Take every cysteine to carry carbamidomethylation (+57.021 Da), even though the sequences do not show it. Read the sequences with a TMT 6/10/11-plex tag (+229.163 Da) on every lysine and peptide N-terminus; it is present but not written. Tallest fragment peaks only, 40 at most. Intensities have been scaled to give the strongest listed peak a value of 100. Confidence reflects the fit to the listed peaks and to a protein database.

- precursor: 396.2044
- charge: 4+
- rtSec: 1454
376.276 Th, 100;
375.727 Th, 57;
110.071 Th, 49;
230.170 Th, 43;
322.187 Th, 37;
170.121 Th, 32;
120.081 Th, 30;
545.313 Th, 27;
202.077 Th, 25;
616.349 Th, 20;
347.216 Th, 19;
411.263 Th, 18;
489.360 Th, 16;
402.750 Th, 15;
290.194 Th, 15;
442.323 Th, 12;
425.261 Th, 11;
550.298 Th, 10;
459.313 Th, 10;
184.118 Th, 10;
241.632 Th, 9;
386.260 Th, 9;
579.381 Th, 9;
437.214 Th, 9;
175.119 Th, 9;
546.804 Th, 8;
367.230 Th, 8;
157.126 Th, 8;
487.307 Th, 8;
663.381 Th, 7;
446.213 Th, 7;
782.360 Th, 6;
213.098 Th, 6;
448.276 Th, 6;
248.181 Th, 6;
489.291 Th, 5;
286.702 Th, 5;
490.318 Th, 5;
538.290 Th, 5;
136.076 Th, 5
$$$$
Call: HN(+0.98)GQDHLLN(+0.98)FR, probability 0.95
Modifications: deamidation on N2 and deamidation on N9
Calculated mass: 1580.7898 Da
Precursor error: -0.9 ppm
Matched intensity: 33%
Bonds covered: 8 of 10
Ions assigned: 110.07 [immonium H], 120.08 [immonium F], 175.12 [y1], 184.12 [b1²⁺], 230.17 [intact tag], 241.63 [b2²⁺], 322.19 [y2], 367.23 [b1], 437.21 [y3], 550.30 [y4], 663.38 [y5], 782.36 [b5]

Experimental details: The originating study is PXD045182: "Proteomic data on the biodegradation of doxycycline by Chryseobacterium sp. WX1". Organism: Chryseobacterium sp. P567. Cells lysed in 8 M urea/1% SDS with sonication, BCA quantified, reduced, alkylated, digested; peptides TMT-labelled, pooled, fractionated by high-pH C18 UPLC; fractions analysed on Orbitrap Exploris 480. Experimental condition: strain: WX1; material: cells; time: 24 h; medium: doxycycline degradation medium. The protein sample was treated with trypsin for digestion. The measurements used Orbitrap Exploris 480 as the mass spectrometer and HCD for fragmentation.